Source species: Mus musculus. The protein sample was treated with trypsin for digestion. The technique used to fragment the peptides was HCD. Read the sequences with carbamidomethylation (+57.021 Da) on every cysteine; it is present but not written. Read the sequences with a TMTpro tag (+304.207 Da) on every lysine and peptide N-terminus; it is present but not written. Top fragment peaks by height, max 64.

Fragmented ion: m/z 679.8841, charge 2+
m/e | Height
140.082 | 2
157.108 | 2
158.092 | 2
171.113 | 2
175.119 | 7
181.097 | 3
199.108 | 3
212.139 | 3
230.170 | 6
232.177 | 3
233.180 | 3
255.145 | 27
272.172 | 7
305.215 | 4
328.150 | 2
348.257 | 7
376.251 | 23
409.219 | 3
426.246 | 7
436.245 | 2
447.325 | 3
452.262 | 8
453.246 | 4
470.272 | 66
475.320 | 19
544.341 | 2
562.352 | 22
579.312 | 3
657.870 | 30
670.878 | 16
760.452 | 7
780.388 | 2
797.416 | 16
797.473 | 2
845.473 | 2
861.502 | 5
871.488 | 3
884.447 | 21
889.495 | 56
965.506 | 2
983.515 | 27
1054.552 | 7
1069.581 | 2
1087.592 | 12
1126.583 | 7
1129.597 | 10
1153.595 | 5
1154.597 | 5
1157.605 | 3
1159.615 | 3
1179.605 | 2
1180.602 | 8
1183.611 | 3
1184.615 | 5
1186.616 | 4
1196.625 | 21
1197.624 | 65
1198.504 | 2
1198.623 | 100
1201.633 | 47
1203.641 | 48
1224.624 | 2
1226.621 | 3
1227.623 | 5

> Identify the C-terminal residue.
Arginine, i.e. R.

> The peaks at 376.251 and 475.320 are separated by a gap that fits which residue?
The residue mass of valine (V) is 99.068, which matches the gap of 99.069.

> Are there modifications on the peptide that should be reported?
No modifications to list.

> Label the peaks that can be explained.
175.119: y1, 272.172: y2, 470.272: y4, 797.416: y7, 884.447: y8, 983.515: y9, 376.251: b1, 475.320: b2, 562.352: b3, 760.452: b5, 889.495: b6, 1087.592: b8, 157.108: y1-H2O, 158.092: y1-NH3, 255.145: y2-NH3, 452.262: y4-H2O, 453.246: y4-NH3, 780.388: y7-NH3, 965.506: y9-H2O, 544.341: b3-H2O, 871.488: b6-H2O, 1069.581: b8-H2O, 348.257: a1, 447.325: a2, 861.502: a6, 670.878: precursor-H2O^2, 171.113: int(PT-CO), 181.097: int(PT-H2O), 199.108: int(PT), 328.150: int(PTE), 305.215: cleaved tag

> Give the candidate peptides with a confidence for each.
AVSPTEPTPR
How sure: 99%
Close rivals: n/a

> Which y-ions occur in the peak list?
y1, y2, y4, y7, y8 and y9.

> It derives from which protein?
GATOR2 complex protein WDR59 (Wdr59, Q8C0M0), residues 562 to 571.

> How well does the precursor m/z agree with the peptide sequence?
Since the calculated m/z is 679.8836, the error works out to +0.8 ppm.

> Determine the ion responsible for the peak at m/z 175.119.
Peak m/z 175.119 -> y1: the last residue (R), charge 1+.